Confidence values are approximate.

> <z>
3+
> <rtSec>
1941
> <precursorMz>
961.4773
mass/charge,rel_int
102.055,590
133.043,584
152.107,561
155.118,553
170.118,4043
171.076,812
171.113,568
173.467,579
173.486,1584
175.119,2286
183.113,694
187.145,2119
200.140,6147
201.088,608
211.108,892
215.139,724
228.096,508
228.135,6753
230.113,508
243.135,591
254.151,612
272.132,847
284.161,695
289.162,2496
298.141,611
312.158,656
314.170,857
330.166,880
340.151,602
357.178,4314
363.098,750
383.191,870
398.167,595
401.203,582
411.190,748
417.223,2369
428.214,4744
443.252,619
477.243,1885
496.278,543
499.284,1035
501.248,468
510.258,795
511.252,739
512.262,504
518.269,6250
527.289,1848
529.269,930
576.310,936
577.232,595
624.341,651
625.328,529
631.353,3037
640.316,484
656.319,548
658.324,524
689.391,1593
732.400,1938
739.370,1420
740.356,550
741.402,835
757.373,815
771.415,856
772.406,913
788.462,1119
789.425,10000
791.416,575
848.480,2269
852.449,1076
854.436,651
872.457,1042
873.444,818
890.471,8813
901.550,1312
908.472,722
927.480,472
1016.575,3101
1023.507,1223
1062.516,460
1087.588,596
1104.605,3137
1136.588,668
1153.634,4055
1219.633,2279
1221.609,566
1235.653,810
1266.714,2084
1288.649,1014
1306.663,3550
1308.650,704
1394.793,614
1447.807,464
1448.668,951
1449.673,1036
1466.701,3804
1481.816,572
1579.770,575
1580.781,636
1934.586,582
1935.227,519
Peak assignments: 175.119 [y1 +R]; 289.162 [y2 +N]; 417.223 [y3 +Q]; 518.269 [y4 +T]; 631.353 [y5 +L]; 732.400 [y6 +T]; 789.425 [y7 +G]; 890.471 [y8 +T]; 1104.605 [y9 +K(hib)]; 1219.633 [y10 +D]; 1306.663 [y11 +S]; 1466.701 [y12 +C(cam)]; 1579.770 [y13 +I]; 228.135 [b2 +NL]; 357.178 [b3 +E]; 428.214 [b4 +A]; 527.289 [b5 +V]; 656.319 [b6 +E]; 757.373 [b7 +T]; 927.480 [b9 +LG]; 272.132 [y2-NH3]; 501.248 [y4-NH3]; 771.415 [y7-H2O]; 872.457 [y8-H2O]; 873.444 [y8-NH3]; 1087.588 [y9-NH3]; 1288.649 [y11-H2O]; 1448.668 [y12-H2O]; 1449.673 [y12-NH3]; 211.108 [b2-NH3]; 340.151 [b3-NH3]; 411.190 [b4-NH3]; 510.258 [b5-NH3]; 739.370 [b7-H2O]; 740.356 [b7-NH3]; 852.449 [b8-H2O]; 200.140 [a2]; 171.113 [int AV]; 187.145 [int TL-CO]; 201.088 [int EA]; 215.139 [int TL]; 230.113 [int TQ]; 243.135 [int LE]; 314.170 [int LEA]; 330.166 [int DK(hib)]; 363.098 [int C(cam)SD]; 401.203 [int AVET]; 443.252 [int VETL]; 577.232 [int C(cam)SDK(hib)]; 102.055 [immonium E]; 133.043 [immonium C(cam)]; 1580.781 [y13 M+1]
Rank 1: NLEAVETLGSTSTIC(cam)SDK(hib)TGTLTQNR (90%)
Mods: carbamidomethylation on C15 and hydroxyisobutyrylation on K18; Molecular formula: C117H200N34O48S; Calculated monoisotopic mass: 2881.3975 Da; Precursor mass error: +4.4 ppm; Explained intensity: 68%; Cleavages seen: 20 of 25; Neutral mass: 2881.410 Da

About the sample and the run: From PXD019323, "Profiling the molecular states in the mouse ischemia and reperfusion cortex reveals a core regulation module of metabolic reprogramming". The origin of the sample is Mus musculus. The study examines how lactate accumulating during the ischemia stage of ischemic stroke affects brain injury through protein lysine lactylation. Label-free proteome and lactylproteome profiling compared mouse ischemic cortex from sham mice, mice after 6 h ischemia, and mice after 1.5 h ischemia plus 24 h reperfusion, with three replicates per group. Digest: trypsin. For these measurements the instrument was Q Exactive Plus and fragmentation was done by HCD.